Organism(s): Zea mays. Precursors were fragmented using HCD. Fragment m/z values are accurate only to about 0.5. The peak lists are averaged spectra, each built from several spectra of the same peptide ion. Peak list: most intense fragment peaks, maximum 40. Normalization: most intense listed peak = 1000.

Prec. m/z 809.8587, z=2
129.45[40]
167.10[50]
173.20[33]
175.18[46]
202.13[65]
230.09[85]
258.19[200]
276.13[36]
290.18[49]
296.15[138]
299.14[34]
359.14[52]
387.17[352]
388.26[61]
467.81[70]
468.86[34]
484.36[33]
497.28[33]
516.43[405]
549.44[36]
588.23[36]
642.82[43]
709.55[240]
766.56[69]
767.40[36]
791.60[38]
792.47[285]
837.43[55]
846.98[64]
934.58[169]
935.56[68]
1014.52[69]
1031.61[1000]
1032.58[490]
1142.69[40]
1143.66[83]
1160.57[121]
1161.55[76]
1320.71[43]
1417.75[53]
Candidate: SNPC[Carbamidomethyl]EPPAGC[Carbamidomethyl]LNFR - confident
Cleavages seen: 9 of 13; Source protein: Methionine S-methyltransferase (MMT1, Q8W519); Position in protein: 424-437
Annotated peaks:
129.45[40] = unassigned
167.10[50] = unassigned
173.20[33] = unassigned
175.18[46] = y1
202.13[65] = b2
230.09[85] = unassigned
258.19[200] = unassigned
276.13[36] = unassigned
290.18[49] = unassigned
296.15[138] = unassigned
299.14[34] = b3
359.14[52] = unassigned
387.17[352] = unassigned
388.26[61] = unassigned
467.81[70] = y8 2+
468.86[34] = unassigned
484.36[33] = unassigned
497.28[33] = unassigned
516.43[405] = y9 2+
549.44[36] = y4
588.23[36] = b5
642.82[43] = unassigned
709.55[240] = y5 or y12 2+
766.56[69] = y6
767.40[36] = y6 M+1
791.60[38] = unassigned
792.47[285] = unassigned
837.43[55] = y7
846.98[64] = unassigned
934.58[169] = y8
935.56[68] = y8 M+1
1014.52[69] = y9-NH3
1031.61[1000] = y9
1032.58[490] = y9 M+1
1142.69[40] = y10-H2O
1143.66[83] = y10-NH3
1160.57[121] = y10
1161.55[76] = y10 M+1
1320.71[43] = y11
1417.75[53] = y12